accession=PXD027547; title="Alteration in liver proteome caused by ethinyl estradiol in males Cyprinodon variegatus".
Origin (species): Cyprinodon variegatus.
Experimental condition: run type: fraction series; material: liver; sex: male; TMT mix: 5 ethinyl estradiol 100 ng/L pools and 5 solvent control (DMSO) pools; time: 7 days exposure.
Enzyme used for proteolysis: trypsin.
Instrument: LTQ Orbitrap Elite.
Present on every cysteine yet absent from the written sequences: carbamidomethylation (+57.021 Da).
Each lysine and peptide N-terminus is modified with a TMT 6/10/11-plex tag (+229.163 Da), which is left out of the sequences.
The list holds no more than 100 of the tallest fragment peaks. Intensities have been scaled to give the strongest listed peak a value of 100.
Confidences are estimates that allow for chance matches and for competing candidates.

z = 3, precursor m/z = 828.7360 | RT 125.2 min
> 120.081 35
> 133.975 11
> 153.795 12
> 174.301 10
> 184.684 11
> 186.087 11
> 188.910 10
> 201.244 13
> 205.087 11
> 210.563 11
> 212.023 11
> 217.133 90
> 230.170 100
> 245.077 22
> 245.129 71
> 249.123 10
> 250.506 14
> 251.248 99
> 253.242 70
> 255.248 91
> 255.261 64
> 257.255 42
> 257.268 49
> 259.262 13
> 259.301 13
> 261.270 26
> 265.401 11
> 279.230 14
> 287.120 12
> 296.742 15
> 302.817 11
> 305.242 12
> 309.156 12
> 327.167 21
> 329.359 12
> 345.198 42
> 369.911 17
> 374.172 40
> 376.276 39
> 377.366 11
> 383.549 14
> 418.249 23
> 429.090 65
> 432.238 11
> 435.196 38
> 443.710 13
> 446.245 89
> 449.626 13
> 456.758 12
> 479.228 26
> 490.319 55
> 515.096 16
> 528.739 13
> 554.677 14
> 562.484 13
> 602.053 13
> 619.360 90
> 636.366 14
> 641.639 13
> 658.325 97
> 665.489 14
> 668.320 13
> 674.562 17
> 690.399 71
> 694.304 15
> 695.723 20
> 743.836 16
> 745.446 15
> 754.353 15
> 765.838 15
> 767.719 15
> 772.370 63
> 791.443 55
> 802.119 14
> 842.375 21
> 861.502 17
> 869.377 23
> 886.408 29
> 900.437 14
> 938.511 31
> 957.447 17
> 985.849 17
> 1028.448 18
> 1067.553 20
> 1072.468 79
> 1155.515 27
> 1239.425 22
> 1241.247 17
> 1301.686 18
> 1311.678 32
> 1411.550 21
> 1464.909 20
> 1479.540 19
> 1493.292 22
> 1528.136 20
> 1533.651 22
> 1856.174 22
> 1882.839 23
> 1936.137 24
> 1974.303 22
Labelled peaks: y1 = 376.28 | y2 = 490.32 | y3 = 619.36 | y4 = 690.40 | y5 = 791.44 | y6 = 938.51 | y7 = 1067.55 | y9 = 1311.68 | b1 = 345.20 | b2 = 446.25 | b4 = 658.33 | b5 = 772.37 | b6 = 886.41 | b7 = 957.45 | b8 = 1072.47 | b5-H2O = 754.35 | b6-NH3 = 869.38 | b9-H2O = 1155.52 | a2 = 418.25 | int. PFE = 374.17 | imm F = 120.08 | tag ion = 230.17
Sequences that fit:
- DTPDNNADTPFEFTAENK - 99%
Modified residues: only the fixed ones | Formula: C102[13C]8H164N24[15N]2O39 | Calculated monoisotopic mass: 2483.1858 Da | Mass error: +0.1 ppm | Bonds covered: 15 of 17 | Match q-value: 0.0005